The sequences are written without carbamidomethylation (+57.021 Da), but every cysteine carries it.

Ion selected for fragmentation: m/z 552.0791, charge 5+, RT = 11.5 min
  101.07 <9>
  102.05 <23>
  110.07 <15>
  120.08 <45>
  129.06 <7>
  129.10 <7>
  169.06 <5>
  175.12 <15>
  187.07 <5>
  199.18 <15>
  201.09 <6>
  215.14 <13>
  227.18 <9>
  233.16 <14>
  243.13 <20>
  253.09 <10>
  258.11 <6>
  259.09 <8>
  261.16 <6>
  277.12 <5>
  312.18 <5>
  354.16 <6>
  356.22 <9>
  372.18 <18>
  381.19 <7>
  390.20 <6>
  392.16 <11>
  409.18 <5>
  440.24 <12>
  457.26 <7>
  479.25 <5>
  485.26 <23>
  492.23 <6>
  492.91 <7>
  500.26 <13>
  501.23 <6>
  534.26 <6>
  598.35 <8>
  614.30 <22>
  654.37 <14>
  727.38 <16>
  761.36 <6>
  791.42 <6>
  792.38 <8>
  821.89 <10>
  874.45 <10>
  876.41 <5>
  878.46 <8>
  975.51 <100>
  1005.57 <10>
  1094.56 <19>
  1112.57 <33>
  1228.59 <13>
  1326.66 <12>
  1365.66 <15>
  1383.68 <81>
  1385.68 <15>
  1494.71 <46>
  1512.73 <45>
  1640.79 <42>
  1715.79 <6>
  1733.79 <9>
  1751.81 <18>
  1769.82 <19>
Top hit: LLEEIEFLEGAEGVDHPSHTLQHR [almost certain]
Elemental formula: C121H186N34O40
Calculated monoisotopic mass: 2755.3566 Da
Precursor mass error: +0.9 ppm
Share of listed intensity explained: 87%
Bond coverage: 21 of 23
Precursor neutral mass: 2755.359 Da
Marked peaks: imm(Q) = 101.07; imm(E) = 102.05; imm(H) = 110.07; imm(F) = 120.08; int(GA) = 129.06; int(EG-H2O) = 169.06; y1 = 175.12; int(EG) = 187.07; a2 = 199.18; int(AE) = 201.09; int(TL) = 215.14; b2 = 227.18; int(FL-CO) = 233.16; int(LE) = 243.13; int(DH) = 253.09; int(EGA) = 258.11; int(EE) = 259.09; int(FL) = 261.16; int(EF) = 277.12; y2 = 312.18; int(LEE-H2O) = 354.16; b3 = 356.22; int(LEE) = 372.18; int(IEF) = 390.20; int(GVDH) = 409.18; y3 = 440.24; a4 = 457.26; y8-H2O^2 = 479.25; b4 = 485.26; b5 = 598.35; y10^2 = 614.30; y5 = 654.37; b6 = 727.38; y6 = 791.42; y14^2 = 792.38; b7 = 874.45; y16-H2O^2 = 876.41; y7 = 878.46; y8 = 975.51; y9-H2O = 1094.56; y9 = 1112.57; y11 = 1326.66; y12-H2O = 1365.66; y12 = 1383.68; y13-H2O = 1494.71; y13 = 1512.73; y15 = 1640.79; y16-H2O = 1751.81; y16 = 1769.82

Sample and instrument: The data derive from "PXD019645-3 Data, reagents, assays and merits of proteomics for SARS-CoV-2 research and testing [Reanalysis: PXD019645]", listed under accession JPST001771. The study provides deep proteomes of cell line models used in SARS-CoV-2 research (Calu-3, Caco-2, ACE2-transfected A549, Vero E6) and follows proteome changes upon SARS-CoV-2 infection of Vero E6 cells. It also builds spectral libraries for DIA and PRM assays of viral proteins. Recorded for this sample: material: cells. Digestion protease: trypsin. Which instrument? Orbitrap Fusion Lumos.